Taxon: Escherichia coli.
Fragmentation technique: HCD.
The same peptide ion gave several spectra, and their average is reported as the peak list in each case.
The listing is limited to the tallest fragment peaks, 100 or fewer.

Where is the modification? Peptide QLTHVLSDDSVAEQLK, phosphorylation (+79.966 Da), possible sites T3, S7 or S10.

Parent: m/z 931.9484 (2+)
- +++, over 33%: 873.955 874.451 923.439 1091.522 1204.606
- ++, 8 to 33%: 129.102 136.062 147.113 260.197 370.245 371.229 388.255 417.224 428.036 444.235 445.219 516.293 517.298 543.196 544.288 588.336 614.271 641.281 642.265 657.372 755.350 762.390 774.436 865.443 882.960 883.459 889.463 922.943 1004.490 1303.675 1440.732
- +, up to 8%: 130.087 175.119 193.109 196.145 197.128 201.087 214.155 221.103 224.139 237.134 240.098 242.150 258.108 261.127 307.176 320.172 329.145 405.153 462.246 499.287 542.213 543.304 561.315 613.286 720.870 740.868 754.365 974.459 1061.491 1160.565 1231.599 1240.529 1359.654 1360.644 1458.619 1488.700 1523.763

T3 accounts for y10 at 1091.522, y11 at 1204.606 and y12 at 1303.675, which S7 cannot do. Placement on T3 fits y10 at 1091.522, y11 at 1204.606 and y12 at 1303.675; placement on S10 does not. The modification is on T3: QLT[+79.9663]HVLSDDSVAEQLK.

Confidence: 99%
Assigned peaks: 129.102 [y1-H2O], 130.087 [y1-NH3], 147.113 [y1], 201.087 [int AE], 214.155 [a2], 224.139 [b2-H2O], 237.134 [int HV], 240.098 [int EQ-H2O], 242.150 [b2], 258.108 [int EQ], 260.197 [y2], 329.145 [int AEQ], 370.245 [y3-H2O], 371.229 [y3-NH3], 388.255 [y3], 405.153 [b3-H2O], 462.246 [b4-H3PO4], 499.287 [y4-H2O], 517.298 [y4], 542.213 [b4-H2O], 543.196 [b4-NH3], 561.315 [b5-H3PO4], 588.336 [y5], 641.281 [b5-H2O], 642.265 [b5-NH3], 720.870 [y13++], 754.365 [b6-H2O], 755.350 [b6-NH3], 762.390 [y14-H3PO4++], 774.436 [y7], 882.960 [precursor-H3PO4++], 883.459 [precursor-H3PO4++ isotope], 889.463 [y8], 922.943 [precursor-H2O++], 923.439 [precursor-NH3++], 1004.490 [y9], 1091.522 [y10], 1204.606 [y11], 1303.675 [y12], 1440.732 [y13], 1458.619 [b13-NH3], 1523.763 [y14-H3PO4]